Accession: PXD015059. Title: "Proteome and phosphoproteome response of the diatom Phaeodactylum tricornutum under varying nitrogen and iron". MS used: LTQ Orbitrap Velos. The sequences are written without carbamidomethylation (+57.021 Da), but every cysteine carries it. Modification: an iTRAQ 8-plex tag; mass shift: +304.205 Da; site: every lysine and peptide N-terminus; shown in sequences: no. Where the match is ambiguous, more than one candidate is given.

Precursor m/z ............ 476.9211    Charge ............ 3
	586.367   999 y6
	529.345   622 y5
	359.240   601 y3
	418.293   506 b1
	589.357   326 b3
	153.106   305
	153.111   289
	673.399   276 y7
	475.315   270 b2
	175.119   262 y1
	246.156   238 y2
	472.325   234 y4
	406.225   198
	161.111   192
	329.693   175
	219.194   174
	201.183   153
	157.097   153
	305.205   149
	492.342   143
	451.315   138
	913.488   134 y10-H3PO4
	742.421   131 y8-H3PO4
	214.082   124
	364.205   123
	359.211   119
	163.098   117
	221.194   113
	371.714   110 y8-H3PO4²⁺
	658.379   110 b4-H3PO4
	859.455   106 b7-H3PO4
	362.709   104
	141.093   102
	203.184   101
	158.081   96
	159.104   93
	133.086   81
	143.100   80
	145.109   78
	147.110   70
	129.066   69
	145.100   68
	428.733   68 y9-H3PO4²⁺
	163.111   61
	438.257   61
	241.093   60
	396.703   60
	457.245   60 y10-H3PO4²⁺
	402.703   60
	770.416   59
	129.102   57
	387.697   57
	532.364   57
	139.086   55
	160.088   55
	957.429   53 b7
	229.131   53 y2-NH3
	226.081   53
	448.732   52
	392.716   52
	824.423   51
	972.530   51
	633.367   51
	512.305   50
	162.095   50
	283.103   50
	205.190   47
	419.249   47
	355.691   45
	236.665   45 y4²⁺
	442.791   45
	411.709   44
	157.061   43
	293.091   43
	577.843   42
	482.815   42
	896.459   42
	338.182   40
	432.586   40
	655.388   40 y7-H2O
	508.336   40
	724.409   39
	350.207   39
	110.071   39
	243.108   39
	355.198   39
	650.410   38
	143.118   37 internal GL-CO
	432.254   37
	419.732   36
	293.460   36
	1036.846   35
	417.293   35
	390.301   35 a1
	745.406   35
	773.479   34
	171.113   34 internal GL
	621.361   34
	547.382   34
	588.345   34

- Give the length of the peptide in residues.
  11 residues in total.

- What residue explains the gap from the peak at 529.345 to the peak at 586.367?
  Peak-to-peak difference 57.022; matches glycine (G), residue mass 57.021.

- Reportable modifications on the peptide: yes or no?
  Yes, the following: phosphorylation on S4.

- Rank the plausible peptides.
  LGNS[Phospho]SGGLLAR
ID confidence: probable, 95%